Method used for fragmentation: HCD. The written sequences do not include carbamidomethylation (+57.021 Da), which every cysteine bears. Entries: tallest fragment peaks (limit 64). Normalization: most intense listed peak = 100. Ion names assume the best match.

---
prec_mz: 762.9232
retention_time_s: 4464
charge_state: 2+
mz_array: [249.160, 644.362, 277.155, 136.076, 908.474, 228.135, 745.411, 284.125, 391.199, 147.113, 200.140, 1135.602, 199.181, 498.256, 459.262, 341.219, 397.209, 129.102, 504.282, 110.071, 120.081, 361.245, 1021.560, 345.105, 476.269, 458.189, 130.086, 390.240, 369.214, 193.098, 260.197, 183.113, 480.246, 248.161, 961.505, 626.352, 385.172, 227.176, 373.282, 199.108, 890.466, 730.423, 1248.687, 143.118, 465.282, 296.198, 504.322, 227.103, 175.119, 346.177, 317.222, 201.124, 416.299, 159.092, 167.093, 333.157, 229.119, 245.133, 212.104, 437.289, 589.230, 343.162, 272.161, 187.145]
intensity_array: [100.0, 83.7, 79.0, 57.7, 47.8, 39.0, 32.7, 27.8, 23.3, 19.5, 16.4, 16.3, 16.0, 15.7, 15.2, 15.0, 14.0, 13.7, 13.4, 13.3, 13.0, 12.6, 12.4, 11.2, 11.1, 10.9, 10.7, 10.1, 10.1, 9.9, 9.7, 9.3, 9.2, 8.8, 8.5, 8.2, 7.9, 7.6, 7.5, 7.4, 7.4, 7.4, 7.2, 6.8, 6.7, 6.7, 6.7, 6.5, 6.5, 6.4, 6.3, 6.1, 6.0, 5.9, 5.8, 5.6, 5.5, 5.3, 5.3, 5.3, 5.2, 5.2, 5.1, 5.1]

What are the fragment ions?
129.102 -> y1-H2O | 130.086 -> y1-NH3 | 136.076 -> immonium Y | 147.113 -> y1 | 199.108 -> int. TP | 200.140 -> int. LN-CO | 201.124 -> int. DL-CO | 228.135 -> int. LN | 229.119 -> int. DL | 248.161 -> y2 | 249.160 -> a2 | 277.155 -> b2 | 284.125 -> int. PAD | 341.219 -> int. LNI | 361.245 -> y3 | 385.172 -> int. TPAD | 390.240 -> b3 | 391.199 -> int. YLN | 397.209 -> int. PADL | 476.269 -> y4 | 498.256 -> int. PADLT | 504.282 -> b4 | 626.352 -> y6-H2O | 644.362 -> y6 | 745.411 -> y7 | 890.466 -> y8-H2O | 908.474 -> y8 | 961.505 -> b8-NH3 | 1021.560 -> y9 | 1135.602 -> y10 | 1248.687 -> y11

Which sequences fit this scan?
LYLNIYTPADLTK
Confidence: near certain, 99%
Other contenders: nothing close

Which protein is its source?
Liver carboxylesterase 1 (CES1, P23141), residues 117 to 129 (other genes whose proteins hold it: 1).

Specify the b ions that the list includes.
b2, b3 and b4.

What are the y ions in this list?
y1, y2, y3, y4, y6, y7, y8, y9, y10 and y11.

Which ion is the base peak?
For m/z 249.160, the assignment is a2: the first 2 residues (LY), charge 1+, minus CO.